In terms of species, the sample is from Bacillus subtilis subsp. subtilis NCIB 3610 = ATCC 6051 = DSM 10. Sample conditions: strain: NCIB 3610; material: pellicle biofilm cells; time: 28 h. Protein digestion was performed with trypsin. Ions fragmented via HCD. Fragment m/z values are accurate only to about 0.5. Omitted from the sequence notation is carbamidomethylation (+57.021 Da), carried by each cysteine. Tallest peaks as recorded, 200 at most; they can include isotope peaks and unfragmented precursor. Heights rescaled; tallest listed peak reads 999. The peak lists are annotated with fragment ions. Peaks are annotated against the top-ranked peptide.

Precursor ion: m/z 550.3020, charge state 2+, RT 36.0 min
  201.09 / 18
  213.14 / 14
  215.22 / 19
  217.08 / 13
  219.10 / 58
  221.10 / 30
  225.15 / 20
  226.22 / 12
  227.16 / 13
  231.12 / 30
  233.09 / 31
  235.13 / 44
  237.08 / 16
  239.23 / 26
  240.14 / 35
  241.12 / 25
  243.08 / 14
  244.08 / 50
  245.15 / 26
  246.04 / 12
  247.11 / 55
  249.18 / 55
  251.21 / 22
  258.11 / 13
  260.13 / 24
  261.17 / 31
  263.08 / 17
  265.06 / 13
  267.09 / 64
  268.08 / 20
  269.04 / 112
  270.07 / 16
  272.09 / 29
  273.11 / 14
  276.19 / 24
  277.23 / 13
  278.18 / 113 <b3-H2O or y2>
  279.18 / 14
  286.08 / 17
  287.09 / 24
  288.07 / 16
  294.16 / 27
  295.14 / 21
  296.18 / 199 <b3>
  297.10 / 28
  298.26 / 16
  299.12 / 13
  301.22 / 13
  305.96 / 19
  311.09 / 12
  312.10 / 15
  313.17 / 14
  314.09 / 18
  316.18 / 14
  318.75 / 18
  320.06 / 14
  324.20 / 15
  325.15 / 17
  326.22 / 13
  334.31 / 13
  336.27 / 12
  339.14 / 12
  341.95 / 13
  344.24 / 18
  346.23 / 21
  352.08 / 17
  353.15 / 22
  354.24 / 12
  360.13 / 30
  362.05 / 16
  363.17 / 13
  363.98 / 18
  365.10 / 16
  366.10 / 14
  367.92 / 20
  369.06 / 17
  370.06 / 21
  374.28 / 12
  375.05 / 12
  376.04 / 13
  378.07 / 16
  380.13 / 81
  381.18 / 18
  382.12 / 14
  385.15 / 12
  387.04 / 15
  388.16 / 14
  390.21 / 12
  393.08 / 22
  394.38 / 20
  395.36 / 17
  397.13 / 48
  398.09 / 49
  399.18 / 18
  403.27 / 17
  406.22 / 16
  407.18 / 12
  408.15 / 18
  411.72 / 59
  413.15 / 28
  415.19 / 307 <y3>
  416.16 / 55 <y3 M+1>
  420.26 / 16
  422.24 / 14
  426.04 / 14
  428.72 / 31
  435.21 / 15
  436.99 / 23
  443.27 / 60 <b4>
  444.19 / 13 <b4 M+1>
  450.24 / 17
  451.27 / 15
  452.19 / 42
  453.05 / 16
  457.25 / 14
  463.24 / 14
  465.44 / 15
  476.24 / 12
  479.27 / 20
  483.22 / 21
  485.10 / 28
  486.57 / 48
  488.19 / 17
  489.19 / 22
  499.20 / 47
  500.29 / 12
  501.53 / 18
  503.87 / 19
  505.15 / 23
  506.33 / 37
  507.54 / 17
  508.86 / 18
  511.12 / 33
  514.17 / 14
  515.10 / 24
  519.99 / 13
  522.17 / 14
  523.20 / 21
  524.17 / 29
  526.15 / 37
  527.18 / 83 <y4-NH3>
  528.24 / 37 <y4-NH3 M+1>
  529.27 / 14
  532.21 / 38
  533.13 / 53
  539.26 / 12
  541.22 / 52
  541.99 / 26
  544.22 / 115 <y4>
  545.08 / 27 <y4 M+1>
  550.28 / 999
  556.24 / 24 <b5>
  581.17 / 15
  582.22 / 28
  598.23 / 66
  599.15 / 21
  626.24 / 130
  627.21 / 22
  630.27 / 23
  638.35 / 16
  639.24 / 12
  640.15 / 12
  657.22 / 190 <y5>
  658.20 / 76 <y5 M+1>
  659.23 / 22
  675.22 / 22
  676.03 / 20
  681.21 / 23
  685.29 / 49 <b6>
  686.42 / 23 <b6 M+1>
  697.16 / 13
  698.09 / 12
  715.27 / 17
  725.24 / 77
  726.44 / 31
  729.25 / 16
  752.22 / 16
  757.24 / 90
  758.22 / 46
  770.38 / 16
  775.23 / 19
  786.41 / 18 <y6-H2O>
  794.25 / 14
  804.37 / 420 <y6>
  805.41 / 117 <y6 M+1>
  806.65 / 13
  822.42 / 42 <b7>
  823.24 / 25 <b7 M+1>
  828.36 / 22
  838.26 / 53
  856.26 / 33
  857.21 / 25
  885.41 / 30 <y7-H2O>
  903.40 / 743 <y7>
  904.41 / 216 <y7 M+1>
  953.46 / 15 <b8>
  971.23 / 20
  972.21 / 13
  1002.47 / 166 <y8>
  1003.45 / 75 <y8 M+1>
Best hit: PVVFLEHMK (very high)
Modifications: none
Elemental formula: C52H82N12O12S
Monoisotopic mass: 1098.5896 Da
Precursor error: -0.1 ppm
Intensity explained: 38%
Cleavages seen: 8 of 8
Source protein: Pyruvate dehydrogenase E1 component subunit beta (pdhB, P21882)
Residues: 167-175
Organism: Bacillus subtilis
Observed mass: 1098.589 Da
Order taken from the database: none